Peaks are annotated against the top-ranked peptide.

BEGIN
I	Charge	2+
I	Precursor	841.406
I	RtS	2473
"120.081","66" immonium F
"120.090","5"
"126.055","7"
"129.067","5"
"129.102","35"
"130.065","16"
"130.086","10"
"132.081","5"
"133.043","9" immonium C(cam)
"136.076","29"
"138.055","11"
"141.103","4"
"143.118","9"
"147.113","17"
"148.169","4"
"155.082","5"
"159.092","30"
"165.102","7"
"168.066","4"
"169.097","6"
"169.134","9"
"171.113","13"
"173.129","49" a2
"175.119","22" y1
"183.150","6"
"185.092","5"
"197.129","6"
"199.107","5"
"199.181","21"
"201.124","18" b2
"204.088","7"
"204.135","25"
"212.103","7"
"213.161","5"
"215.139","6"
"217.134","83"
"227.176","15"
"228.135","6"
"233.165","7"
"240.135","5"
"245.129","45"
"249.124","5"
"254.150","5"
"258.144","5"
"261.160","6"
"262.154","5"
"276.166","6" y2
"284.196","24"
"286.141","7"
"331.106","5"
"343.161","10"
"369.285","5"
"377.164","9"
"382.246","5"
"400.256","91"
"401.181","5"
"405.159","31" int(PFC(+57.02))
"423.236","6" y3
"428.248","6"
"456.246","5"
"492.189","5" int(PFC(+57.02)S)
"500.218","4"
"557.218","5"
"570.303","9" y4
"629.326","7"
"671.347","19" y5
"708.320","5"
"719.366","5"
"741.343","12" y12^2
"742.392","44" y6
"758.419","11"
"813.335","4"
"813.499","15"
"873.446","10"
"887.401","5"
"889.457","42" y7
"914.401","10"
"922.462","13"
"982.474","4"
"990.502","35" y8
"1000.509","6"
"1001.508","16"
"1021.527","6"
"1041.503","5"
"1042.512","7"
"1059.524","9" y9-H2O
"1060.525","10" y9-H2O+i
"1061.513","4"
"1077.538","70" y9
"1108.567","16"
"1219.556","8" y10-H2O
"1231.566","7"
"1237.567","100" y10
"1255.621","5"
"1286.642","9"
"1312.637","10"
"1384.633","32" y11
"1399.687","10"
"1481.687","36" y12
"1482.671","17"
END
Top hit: TVPFC(+57.02)STFATFFTR - very strong
Theoretical neutral mass: 1680.7970 Da | Intensity explained: 41% | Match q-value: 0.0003 | Protein: transketolase (M513_08991, A0A085LYV6) | Protein positions: 418-431 | Organism: Trichuris suis | Residues whose order the peaks leave open: T1-V2

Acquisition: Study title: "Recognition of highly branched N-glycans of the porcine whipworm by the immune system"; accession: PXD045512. In terms of species, the sample is from Trichuris suis. The protease used was trypsin. Data were collected on Q Exactive.